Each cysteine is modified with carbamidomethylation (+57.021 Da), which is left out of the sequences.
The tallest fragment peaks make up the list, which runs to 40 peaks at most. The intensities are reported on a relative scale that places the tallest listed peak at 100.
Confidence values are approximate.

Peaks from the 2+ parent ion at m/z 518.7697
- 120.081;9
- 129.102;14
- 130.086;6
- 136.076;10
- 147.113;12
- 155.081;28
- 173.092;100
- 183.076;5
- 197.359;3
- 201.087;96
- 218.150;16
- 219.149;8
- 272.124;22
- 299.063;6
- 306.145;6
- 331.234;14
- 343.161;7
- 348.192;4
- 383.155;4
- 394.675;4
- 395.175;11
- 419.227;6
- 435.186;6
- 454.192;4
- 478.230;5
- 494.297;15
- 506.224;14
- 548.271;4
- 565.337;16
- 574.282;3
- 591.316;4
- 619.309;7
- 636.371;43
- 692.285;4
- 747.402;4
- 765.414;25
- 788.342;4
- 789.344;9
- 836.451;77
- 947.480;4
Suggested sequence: AEAEAAYIAK
Confidence in the match: near certain, 99%
Elemental formula: C46H73N11O16
Monoisotopic mass: 1035.5237 Da
Mass error: +1.1 ppm
Bonds covered: 8 of 9
Precursor neutral mass: 1035.525 Da
What each peak is: 147.113 y1, 218.150 y2, 331.234 y3, 494.297 y4, 565.337 y5, 636.371 y6, 765.414 y7, 836.451 y8, 201.087 b2, 272.124 b3, 129.102 y1-H2O, 130.086 y1-NH3, 747.402 y7-H2O, 947.480 y9-H2O, 183.076 b2-H2O, 383.155 b4-H2O, 454.192 b5-H2O, 173.092 a2, 306.145 int(AAY), 343.161 int(AEAA), 348.192 int(AYI), 419.227 int(AAYI), 435.186 int(EAAY), 136.076 imm(Y)

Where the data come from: Species: Stylophora pistillata. Protease used: trypsin. The spectra were recorded with HCD fragmentation.